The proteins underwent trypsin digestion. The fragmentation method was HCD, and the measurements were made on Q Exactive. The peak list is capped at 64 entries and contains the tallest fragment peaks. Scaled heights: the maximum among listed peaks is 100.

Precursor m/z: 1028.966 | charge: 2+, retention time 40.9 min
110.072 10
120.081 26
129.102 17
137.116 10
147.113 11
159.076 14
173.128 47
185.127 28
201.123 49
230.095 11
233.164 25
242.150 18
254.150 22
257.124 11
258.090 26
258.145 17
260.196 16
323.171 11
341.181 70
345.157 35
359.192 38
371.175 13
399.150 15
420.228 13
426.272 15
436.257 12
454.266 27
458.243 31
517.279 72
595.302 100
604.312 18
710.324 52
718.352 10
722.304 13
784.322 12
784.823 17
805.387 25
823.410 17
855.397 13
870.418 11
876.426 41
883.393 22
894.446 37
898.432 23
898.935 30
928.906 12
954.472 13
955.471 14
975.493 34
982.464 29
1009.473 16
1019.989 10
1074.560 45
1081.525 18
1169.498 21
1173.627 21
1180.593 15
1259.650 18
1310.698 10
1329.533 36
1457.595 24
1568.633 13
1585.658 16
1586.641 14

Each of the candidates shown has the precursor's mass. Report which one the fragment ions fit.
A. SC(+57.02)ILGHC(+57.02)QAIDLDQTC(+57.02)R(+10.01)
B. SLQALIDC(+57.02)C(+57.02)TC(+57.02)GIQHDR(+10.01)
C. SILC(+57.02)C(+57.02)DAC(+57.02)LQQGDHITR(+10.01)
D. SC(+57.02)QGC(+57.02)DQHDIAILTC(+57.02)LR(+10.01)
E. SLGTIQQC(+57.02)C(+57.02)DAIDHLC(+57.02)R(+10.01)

Option E. Compare the matched b and y ions: 2 for A, 3 for B, 3 for C, 2 for D and 16 for E.

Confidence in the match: very strong
Peaks accounted for: y1+ 185.127, y2+ 345.157, y3+ 458.243, y4+ 595.302, y5+ 710.324, y6+ 823.410, y7+ 894.446, y8+ 1009.473, y9+ 1169.498, y10+ 1329.533, y11+ 1457.595, y12+ 1585.658, y15++ 928.906, b2+ 201.123, b3+ 258.145, b4+ 359.192, y12-NH3+ 1568.633, y12-H2O++ 784.322, y12-NH3++ 784.823, b4-H2O+ 341.181, b5-H2O+ 454.266, b8-H2O+ 870.418, a2+ 173.128, int GT 159.076, int IQ 242.150, int QQ 257.124, immonium H 110.072